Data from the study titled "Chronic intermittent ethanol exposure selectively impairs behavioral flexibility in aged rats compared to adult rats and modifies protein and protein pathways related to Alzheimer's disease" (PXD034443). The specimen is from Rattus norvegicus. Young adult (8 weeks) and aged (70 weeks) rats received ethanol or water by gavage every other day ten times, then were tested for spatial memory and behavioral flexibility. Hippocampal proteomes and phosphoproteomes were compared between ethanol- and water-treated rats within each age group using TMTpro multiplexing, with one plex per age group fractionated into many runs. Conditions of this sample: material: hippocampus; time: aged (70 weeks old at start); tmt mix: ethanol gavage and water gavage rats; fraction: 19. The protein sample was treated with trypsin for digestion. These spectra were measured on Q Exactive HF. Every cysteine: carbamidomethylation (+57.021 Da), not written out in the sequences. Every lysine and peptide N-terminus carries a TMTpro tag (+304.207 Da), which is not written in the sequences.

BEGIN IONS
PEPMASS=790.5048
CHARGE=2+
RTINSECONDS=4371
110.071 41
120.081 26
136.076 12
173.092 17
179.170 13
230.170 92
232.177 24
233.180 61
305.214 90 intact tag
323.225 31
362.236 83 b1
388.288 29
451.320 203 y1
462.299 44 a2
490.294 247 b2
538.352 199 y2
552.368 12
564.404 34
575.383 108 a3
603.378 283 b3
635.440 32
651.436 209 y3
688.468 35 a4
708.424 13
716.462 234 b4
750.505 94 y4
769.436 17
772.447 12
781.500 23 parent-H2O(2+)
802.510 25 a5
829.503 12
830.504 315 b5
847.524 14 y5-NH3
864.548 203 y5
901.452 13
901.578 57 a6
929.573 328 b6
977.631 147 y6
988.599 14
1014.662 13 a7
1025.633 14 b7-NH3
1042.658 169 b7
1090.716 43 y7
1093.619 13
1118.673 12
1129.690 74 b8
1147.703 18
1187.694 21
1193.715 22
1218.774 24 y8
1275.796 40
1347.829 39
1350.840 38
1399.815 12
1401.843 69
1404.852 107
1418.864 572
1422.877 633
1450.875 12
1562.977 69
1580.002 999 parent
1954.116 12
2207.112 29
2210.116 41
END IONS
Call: GQIINVLSK - very strong
Chemical formula: C59[13C]14H128N14[15N]4O19
Calculated mass: 1578.9954 Da
Intensity explained: 65%
Cleavages seen: 8 of 8
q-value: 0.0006
Protein match: Intersectin-1 (Itsn1, Q9WVE9)
Residues: 1171-1179
Organism: Rattus norvegicus
Observed mass: 1578.995 Da
Residues the ladder does not order: none